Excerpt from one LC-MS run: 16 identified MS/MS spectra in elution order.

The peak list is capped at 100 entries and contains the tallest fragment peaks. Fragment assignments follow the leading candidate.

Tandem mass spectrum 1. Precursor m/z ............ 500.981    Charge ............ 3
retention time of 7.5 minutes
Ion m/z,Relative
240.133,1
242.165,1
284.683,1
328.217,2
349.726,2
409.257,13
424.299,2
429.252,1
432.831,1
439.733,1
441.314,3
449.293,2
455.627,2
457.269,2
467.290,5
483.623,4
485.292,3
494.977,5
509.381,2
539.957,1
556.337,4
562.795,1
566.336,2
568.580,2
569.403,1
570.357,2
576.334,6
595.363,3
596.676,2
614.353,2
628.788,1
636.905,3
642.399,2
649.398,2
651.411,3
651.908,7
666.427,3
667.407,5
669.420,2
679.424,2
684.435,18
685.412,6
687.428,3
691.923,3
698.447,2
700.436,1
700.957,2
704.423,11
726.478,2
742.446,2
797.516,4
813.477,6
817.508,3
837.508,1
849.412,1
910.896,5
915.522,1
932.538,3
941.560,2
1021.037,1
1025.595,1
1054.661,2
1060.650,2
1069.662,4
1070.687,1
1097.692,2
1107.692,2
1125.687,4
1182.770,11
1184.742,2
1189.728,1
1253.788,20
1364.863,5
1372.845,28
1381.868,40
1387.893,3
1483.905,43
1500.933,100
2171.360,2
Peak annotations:
576.33  y5
704.42  y6
817.51  y7
409.26  y7(2+)
932.54  y8
1060.65  y9
651.41  y11(2+)
1372.85  y12
441.31  b4
569.40  b5
684.44  b6
797.52  b7
1054.66  b9
1182.77  b10
1253.79  b11
1381.87  b12
915.52  y8-NH3
642.40  y11-H2O(2+)
424.30  b4-NH3
666.43  b6-H2O
667.41  b6-NH3
1364.86  b12-NH3
494.98  precursor-H2O(3+)
1500.93  precursor
457.27  int. KEKA
Ranked matches:
1. KALKKDLKEKAKT, 0.99
Modifications: none
Matched intensity: 63%

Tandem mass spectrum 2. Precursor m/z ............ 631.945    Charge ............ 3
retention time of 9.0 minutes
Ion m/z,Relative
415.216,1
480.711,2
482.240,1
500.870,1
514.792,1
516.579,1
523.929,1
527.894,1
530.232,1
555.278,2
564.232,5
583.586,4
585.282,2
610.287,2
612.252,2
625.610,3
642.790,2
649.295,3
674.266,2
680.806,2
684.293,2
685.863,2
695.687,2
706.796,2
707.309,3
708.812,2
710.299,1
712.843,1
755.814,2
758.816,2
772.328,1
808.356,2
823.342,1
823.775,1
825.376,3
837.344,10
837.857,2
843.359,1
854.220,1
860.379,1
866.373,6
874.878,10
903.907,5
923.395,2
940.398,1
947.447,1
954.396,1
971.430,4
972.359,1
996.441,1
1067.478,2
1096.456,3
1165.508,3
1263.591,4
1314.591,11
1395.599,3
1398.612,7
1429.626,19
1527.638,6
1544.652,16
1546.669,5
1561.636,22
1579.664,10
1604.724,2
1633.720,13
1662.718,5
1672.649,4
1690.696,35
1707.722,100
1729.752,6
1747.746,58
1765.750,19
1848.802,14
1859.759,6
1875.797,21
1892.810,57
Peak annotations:
971.43  y8
1314.59  y11
1429.63  y12
1544.65  y13
1707.72  y14
903.91  y15(2+)
923.40  b8
1546.67  b13
1633.72  b14
1747.75  b15
954.40  y8-NH3
1067.48  y9-H2O
649.30  y11-NH3(2+)
706.80  y12-NH3(2+)
1527.64  y13-NH3
1690.70  y14-NH3
808.36  b14-H2O(2+)
1729.75  b15-H2O
707.31  y12-NH3(2+) 13C
Ranked matches:
1. SVYDDTKNHRESNSNQ, 0.95
Modifications: none
Matched intensity: 52%

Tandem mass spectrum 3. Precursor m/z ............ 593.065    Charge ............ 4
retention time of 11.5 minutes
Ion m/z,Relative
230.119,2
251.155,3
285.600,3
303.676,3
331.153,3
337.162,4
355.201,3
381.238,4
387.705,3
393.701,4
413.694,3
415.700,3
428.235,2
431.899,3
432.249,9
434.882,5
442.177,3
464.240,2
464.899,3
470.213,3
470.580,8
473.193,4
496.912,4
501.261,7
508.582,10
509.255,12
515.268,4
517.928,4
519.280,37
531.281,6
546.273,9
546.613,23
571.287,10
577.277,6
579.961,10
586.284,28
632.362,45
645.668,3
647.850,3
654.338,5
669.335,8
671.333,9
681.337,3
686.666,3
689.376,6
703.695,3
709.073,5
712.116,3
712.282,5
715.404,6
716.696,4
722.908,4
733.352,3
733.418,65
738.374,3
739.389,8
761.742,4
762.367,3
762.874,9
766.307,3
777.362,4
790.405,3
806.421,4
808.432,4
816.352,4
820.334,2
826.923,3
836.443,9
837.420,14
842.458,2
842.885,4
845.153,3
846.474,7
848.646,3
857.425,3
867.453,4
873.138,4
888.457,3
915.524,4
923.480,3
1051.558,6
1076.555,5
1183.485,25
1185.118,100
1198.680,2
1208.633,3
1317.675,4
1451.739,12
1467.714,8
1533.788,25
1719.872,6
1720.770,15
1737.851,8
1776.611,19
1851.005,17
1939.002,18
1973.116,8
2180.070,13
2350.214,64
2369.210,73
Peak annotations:
432.25  y4
519.28  y5
632.36  y6
733.42  y7
846.47  y8
1076.56  y10
1533.79  y14
586.28  b5
836.44  b7
923.48  b8
1051.56  b9
431.90  b11(3+)
762.37  b13(2+)
508.58  b13(3+)
546.27  b14(3+)
1737.85  b15
579.96  b15(3+)
501.26  y5-H2O
715.40  y7-H2O
826.92  y15-H2O(2+)
681.34  b6-H2O
1719.87  b15-H2O
808.43  a7
790.41  precursor(3+)
1185.12  precursor(2+)
2369.21  precursor
473.19  int. NKDD
Ranked matches:
1. GEKRDLHSKNKDDLTLSRSLG, 0.99
Modifications: none
Matched intensity: 50%

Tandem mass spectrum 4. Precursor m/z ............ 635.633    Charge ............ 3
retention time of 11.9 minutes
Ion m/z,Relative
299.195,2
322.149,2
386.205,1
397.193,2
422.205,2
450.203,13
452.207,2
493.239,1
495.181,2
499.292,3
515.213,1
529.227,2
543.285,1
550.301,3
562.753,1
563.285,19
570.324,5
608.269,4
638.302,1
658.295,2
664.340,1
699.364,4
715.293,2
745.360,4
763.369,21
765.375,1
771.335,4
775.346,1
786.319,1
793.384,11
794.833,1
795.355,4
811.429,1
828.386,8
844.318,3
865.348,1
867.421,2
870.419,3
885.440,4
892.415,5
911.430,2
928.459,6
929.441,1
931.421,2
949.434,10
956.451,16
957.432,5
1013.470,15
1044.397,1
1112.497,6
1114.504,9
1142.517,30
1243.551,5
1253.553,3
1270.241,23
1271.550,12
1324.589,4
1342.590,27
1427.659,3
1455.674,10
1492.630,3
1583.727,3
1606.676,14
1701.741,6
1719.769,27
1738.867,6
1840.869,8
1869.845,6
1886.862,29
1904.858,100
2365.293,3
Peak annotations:
322.15  y2
450.20  y3
563.29  y4
763.37  y6
892.42  y7
949.43  y8
1112.50  y9
1492.63  y13
775.35  y14(2+)
1606.68  y15
1719.77  y16
550.30  b6
664.34  b8
793.38  b9
397.19  b9(2+)
956.45  b10
1013.47  b11
1142.52  b12
1271.55  b13
1342.59  b14
1455.67  b15
1583.73  b16
870.42  b17(2+)
386.21  y3-CH4SO
499.29  y4-CH4SO
570.32  y5-CH4SO
699.36  y6-CH4SO
745.36  y6-H2O
885.44  y8-CH4SO
931.42  y8-H2O
794.83  y15-H2O(2+)
1701.74  y16-H2O
562.75  b12-H2O(2+)
1253.55  b13-H2O
1324.59  b14-H2O
928.46  a10
1114.50  a12
1243.55  a13
1427.66  a15
1904.86  precursor
Ranked matches:
1. GKIGGHGGEYGEEALQRM[Oxidation], 0.99
Modifications: oxidation on M18
Matched intensity: 76%

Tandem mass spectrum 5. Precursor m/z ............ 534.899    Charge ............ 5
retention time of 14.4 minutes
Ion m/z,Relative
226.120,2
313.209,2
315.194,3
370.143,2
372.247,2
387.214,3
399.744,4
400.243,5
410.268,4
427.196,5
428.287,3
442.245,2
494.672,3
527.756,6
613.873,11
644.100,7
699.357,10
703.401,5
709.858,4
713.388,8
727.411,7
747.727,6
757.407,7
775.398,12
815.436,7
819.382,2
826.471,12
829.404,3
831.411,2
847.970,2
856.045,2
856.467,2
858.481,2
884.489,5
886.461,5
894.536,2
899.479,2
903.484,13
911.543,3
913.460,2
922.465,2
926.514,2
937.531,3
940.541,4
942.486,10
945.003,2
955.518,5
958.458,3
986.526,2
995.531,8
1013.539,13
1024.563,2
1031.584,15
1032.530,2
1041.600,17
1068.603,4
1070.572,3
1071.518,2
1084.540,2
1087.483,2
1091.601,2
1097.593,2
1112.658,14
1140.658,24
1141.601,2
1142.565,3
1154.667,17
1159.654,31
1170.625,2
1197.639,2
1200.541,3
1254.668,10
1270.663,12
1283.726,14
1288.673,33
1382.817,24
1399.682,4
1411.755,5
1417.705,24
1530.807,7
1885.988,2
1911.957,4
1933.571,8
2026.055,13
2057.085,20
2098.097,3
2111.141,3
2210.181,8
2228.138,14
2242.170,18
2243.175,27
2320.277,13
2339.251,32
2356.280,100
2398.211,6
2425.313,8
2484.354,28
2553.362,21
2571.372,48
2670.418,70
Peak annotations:
703.40  y6
903.48  y8
1031.58  y9
1159.65  y11
387.21  y11(3+)
1288.67  y12
1417.71  y13
1530.81  y14
815.44  y15(2+)
2243.18  y20
2356.28  y21
2484.35  y22
2571.37  y23
315.19  b3
428.29  b4
1041.60  b9
1140.66  b10
1382.82  b12
884.49  b16(2+)
1170.63  b21(2+)
757.41  y7-NH3
886.46  y8-NH3
1013.54  y9-H2O
1141.60  y11-H2O
1270.66  y12-H2O
1399.68  y13-H2O
2026.06  y18-H2O
2339.25  y21-NH3
2553.36  y23-H2O
410.27  b4-H2O
894.54  b8-H2O
1024.56  b9-NH3
1097.59  b20-NH3(2+)
1112.66  a10
Ranked matches:
1. VSKLAKREEVLEEGAKEARSELAK, 0.99
Modifications: none
Matched intensity: 57%

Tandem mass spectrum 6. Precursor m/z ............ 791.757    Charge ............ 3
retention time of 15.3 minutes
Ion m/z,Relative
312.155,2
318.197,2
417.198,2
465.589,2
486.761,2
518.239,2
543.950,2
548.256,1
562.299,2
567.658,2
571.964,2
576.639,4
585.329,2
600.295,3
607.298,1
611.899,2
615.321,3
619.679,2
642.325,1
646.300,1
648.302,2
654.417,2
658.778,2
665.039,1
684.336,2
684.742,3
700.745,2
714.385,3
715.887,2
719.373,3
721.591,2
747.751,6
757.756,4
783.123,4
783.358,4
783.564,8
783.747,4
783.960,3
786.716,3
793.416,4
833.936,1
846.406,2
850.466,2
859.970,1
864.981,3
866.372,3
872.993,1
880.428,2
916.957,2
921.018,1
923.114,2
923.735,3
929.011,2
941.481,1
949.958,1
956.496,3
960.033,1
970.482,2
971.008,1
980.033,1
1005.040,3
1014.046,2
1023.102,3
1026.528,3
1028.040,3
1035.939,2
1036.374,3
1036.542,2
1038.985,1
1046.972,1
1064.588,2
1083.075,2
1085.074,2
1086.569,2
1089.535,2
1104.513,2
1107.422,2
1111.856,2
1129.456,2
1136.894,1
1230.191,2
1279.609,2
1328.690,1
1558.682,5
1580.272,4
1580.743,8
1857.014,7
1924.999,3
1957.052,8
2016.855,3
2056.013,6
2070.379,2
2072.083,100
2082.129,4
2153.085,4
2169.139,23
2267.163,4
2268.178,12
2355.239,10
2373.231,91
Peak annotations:
417.20  y4
518.24  y5
646.30  y6
1957.05  b18
2072.08  b19
1036.54  b19(2+)
2169.14  b20
1085.07  b20(2+)
2268.18  b21
793.42  y14-H2O(2+)
1028.04  b19-NH3(2+)
2373.23  precursor
312.16  int. DPV
Ranked matches:
1. GFLKGLGPKRM[Oxidation]LDAQVQTDPVS, 0.85
Modifications: oxidation on M11
Matched intensity: 52%

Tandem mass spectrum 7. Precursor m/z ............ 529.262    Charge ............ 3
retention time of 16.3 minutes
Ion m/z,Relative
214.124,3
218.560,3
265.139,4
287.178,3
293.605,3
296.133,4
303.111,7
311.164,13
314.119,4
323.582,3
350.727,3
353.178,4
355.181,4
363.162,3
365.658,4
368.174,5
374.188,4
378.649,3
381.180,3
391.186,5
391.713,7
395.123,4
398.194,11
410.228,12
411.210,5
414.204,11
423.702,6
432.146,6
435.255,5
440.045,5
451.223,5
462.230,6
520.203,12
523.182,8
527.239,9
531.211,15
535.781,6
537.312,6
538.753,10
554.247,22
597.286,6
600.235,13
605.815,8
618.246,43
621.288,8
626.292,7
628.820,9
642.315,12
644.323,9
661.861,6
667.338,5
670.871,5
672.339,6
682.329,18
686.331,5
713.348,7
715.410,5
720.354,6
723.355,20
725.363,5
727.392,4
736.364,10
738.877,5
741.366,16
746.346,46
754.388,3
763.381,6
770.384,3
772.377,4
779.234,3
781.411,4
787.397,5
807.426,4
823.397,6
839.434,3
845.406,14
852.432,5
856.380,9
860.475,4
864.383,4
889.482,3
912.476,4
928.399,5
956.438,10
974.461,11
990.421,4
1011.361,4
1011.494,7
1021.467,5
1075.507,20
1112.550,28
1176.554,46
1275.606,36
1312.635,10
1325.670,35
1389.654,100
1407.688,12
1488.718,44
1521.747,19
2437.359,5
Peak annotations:
303.11  y2
432.15  y3
531.21  y4
618.25  y5
746.35  y6
845.41  y7
974.46  y8
1075.51  y9
1176.55  y10
1275.61  y11
1389.65  y12
1488.72  y13
311.16  b3
410.23  b4
741.37  b7
642.32  b12(2+)
554.25  y5-CH4SO
600.24  y5-H2O
781.41  y7-CH4SO
414.20  y7-H2O(2+)
956.44  y8-H2O
1011.49  y9-CH4SO
1112.55  y10-CH4SO
686.33  y12-H2O(2+)
736.36  y13-NH3(2+)
723.36  b7-H2O
823.40  b8-NH3
Ranked matches:
1. PVNVTTEVKSVEM[Oxidation]H, 0.99
Modifications: oxidation on M13
Matched intensity: 56%

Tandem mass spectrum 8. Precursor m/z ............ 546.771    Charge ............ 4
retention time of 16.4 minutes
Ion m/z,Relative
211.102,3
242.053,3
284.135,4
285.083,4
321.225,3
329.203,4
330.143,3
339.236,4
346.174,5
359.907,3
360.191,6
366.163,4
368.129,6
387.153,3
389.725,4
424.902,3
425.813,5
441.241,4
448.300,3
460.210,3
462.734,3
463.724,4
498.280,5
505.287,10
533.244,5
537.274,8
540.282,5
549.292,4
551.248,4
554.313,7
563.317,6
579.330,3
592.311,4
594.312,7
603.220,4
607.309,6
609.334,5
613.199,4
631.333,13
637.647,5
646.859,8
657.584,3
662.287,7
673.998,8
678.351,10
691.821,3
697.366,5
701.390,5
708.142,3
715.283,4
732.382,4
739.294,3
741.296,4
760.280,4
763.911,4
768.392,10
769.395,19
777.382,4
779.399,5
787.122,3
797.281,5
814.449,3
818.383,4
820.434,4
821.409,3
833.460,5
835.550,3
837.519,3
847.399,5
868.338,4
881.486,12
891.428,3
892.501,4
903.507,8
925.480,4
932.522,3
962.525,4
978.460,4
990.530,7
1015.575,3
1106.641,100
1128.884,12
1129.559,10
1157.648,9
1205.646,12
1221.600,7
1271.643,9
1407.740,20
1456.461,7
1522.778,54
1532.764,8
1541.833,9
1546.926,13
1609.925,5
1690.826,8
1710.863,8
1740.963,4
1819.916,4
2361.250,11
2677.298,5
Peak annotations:
631.33  y6
768.39  y7
881.49  y8
441.24  y8(2+)
505.29  y9(2+)
1106.64  y10
646.86  y12(2+)
1407.74  y13
1522.78  y14
662.29  b5
1690.83  y15-H2O
1819.92  y16-H2O
330.14  b3-NH3
760.28  b6-NH3
339.24  int. PKL
Ranked matches:
1. FQAEWDDSVPKLHDQLAGK, 0.90
Modifications: none
Matched intensity: 37%

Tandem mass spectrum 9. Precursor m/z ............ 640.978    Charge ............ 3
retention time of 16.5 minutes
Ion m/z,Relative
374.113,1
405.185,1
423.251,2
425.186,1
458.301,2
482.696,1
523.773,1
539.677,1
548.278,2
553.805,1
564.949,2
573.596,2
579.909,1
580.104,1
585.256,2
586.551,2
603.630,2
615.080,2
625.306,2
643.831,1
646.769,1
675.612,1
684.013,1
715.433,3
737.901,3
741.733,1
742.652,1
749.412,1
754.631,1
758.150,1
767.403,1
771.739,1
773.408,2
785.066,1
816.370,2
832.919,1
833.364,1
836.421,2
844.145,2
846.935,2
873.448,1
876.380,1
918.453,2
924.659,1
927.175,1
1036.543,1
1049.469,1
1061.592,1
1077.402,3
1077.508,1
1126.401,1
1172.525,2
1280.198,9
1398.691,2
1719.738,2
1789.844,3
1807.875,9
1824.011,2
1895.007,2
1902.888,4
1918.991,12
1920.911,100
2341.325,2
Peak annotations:
458.30  y4
715.43  y6
523.77  y9(2+)
773.41  y13(2+)
846.94  y14(2+)
564.95  y14(3+)
1807.88  y15
1077.40  b9
1398.69  y12-H2O
1789.84  y15-H2O
1920.91  precursor
Ranked matches:
1. [Acetyl]-ADFEDRVSDEEKVRIA, 0.90
Modifications: acetylation on the N-terminus
Matched intensity: 58%

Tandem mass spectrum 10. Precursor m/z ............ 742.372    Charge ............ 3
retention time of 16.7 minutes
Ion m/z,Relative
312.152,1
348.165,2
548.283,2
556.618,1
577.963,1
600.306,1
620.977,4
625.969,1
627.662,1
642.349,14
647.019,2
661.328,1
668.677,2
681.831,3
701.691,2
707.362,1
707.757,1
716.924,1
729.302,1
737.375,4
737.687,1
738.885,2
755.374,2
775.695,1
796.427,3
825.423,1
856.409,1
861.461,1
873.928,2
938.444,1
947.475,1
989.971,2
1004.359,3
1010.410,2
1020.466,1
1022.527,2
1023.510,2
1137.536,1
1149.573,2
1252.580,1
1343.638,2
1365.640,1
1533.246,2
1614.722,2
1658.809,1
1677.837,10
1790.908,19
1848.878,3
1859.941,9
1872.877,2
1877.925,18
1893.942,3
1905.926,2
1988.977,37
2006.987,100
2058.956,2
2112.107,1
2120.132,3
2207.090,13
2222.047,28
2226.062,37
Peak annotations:
348.17  y3
548.28  y5
642.35  b6
796.43  b8
1022.53  b10
1137.54  b11
1252.58  b12
1677.84  b16
1790.91  b17
1877.93  b18
2006.99  b19
2120.13  b20
989.97  y19-H2O(2+)
681.83  b13-H2O(2+)
1859.94  b18-H2O
1988.98  b19-H2O
Ranked matches:
1. VESRGLPGPEDDKPTVISELS, 0.99
Modifications: none
Matched intensity: 60%

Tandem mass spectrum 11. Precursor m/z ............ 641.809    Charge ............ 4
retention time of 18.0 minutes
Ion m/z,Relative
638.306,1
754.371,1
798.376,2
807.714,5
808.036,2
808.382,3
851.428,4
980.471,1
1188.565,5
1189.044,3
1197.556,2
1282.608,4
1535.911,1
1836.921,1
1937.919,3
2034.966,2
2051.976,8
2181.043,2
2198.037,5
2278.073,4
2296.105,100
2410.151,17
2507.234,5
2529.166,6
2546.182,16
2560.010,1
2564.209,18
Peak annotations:
851.43  y6
980.47  y7
754.37  y11(2+)
1836.92  y14
1937.92  y15
2051.98  y16
2296.11  y18
2410.15  y19
2507.23  y20
2034.97  y16-NH3
2181.04  y17-H2O
2278.07  y18-H2O
1282.61  precursor(2+)
2564.21  precursor
Ranked matches:
1. GPNPFNTLTDRELEEYRREVE, 0.90
Modifications: none
Matched intensity: 77%

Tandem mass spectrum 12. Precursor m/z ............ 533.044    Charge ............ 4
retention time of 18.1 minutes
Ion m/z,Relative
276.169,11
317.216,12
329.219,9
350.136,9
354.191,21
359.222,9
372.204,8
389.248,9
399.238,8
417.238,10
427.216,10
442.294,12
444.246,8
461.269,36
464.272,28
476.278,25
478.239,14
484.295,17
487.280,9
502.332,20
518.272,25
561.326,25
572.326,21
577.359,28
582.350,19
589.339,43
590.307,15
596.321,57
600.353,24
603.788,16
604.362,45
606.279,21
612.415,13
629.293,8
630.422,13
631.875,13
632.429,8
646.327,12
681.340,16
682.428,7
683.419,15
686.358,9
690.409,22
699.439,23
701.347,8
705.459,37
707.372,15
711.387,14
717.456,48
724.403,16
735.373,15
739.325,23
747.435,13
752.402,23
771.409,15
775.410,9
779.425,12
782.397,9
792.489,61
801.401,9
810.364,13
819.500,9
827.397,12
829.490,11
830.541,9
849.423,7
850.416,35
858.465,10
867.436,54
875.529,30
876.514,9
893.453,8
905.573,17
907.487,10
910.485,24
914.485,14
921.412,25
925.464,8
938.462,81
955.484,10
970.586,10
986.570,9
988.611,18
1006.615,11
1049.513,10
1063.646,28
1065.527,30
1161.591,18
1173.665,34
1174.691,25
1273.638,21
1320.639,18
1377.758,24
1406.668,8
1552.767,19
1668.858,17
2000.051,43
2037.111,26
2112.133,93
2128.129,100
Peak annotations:
317.22  y3
464.27  y4
577.36  y5
705.46  y6
792.49  y7
905.57  y8
1006.62  y9
1063.65  y10
631.88  y12(2+)
1377.76  y13
1668.86  y16
461.27  b4
589.34  b6
752.40  b7
867.44  b8
938.46  b9
1552.77  b15
518.27  b15(3+)
988.61  y9-H2O
1173.67  y11-H2O
1174.69  y11-NH3
444.25  b4-NH3
572.33  b6-NH3
735.37  b7-NH3
849.42  b8-H2O
850.42  b8-NH3
921.41  b9-NH3
1049.51  b10-NH3
603.79  b12-H2O(2+)
1320.64  b13-NH3
1406.67  b14-H2O
2037.11  b19-NH3
724.40  a7
329.22  int. LSK
350.14  int. AYD
389.25  int. KIF
442.29  int. LSKI
476.28  int. SKIF
502.33  int. IFKL
Ranked matches:
1. KGFKGAYDAQGTLSKIFKLG, 0.99
Modifications: none
Matched intensity: 45%

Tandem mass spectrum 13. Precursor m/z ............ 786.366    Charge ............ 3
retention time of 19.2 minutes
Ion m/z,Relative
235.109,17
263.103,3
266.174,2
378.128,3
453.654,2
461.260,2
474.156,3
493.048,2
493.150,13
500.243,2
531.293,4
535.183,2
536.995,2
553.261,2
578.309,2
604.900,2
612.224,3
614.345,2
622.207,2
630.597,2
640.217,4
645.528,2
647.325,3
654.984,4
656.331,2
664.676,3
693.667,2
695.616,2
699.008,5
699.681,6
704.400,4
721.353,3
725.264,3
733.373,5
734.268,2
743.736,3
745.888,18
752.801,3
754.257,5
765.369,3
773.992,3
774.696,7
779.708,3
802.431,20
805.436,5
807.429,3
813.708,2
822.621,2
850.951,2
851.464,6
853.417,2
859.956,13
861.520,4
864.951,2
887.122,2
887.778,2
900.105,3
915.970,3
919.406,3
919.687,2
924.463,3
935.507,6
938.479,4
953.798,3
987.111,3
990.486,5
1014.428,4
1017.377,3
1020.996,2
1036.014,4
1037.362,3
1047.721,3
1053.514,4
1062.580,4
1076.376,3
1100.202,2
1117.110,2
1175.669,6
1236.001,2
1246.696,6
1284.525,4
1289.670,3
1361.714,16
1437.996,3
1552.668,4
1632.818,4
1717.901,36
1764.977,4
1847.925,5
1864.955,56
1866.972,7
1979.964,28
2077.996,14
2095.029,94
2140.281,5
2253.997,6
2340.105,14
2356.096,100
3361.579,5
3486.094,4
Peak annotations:
704.40  y6
805.44  y7
1062.58  y9
1175.67  y10
1246.70  y11
1361.71  y12
745.89  y13(2+)
802.43  y14(2+)
1717.90  y15
1864.96  y16
1979.96  y17
990.49  y17(2+)
2095.03  y18
699.01  y18(3+)
263.10  b2
378.13  b3
493.15  b4
640.22  b5
754.26  b6
1552.67  b13
850.95  y15-NH3(2+)
1847.93  y16-NH3
924.46  y16-NH3(2+)
2078.00  y18-NH3
622.21  b5-H2O
235.11  a2
612.22  a5
Ranked matches:
1. DFDDFNLEDALKETSSVKQR, 0.99
Modifications: none
Matched intensity: 52%

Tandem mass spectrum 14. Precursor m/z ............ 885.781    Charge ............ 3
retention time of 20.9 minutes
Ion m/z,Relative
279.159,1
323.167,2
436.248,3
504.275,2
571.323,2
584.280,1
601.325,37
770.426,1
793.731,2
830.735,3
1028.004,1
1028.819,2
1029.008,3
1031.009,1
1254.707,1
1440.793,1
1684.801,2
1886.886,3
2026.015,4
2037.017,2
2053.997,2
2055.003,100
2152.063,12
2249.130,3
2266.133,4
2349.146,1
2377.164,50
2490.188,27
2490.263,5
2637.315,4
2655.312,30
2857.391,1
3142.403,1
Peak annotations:
279.16  y2
504.28  y4
601.33  y5
571.32  b10(2+)
1254.71  b11
1440.79  b13
1684.80  b15
1886.89  b17
2055.00  b19
1028.00  b19(2+)
2152.06  b20
2249.13  b21
2377.16  b22
2490.26  b23
2026.02  y18-H2O
2037.02  b19-H2O
2349.15  a22
2655.31  precursor
323.17  int. PPQ
436.25  int. PPQL
Ranked matches:
1. SPAAERIRFILGEEDDSPAPPQLF, 0.90
Modifications: none
Matched intensity: 84%

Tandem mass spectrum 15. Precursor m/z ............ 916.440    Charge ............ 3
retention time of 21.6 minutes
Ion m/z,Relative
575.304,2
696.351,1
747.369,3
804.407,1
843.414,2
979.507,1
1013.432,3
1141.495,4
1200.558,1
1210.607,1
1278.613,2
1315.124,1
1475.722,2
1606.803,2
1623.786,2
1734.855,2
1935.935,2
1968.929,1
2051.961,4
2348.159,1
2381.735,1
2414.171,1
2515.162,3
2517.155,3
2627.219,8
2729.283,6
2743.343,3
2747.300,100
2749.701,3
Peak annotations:
696.35  y6
1013.43  y9
1141.50  y10
979.51  b8
575.30  b10(2+)
1278.61  b11
747.37  b13(2+)
1606.80  b14
1734.86  b15
2051.96  b18
1200.56  b21(2+)
2515.16  b22
1475.72  b13-H2O
2747.30  precursor
Ranked matches:
1. ADLDKWLHGLESQIQSDDYGKDLT, 0.90
Modifications: none
Matched intensity: 79%

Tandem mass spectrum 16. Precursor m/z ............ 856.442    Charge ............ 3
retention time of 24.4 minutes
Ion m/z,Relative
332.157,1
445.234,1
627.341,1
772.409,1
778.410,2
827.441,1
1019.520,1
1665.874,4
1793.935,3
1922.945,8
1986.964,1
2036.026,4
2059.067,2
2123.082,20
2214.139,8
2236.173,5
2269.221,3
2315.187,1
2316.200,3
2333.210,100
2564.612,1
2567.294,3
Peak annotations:
1665.87  y16
1793.94  y17
1922.95  y18
2036.03  y19
2123.08  y20
2236.17  y21
2333.21  y22
778.41  y22(3+)
827.44  y23(3+)
332.16  b3
445.23  b4
2059.07  y20-CH4SO
2269.22  y22-CH4SO
2315.19  y22-H2O
2316.20  y22-NH3
627.34  b6-H2O
2567.29  precursor
Ranked matches:
1. SFPISLEQAVTDAAM[Oxidation]ATKTLEKVT, 0.90
Modifications: oxidation on M15
Matched intensity: 93%

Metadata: The sample material stems from Rattus norvegicus. Sample conditions: material: striatal slice releasate; extract: C18 microbead capture. The peptides went into the measurement without being digested by a protease. Which instrument? timsTOF Pro 2.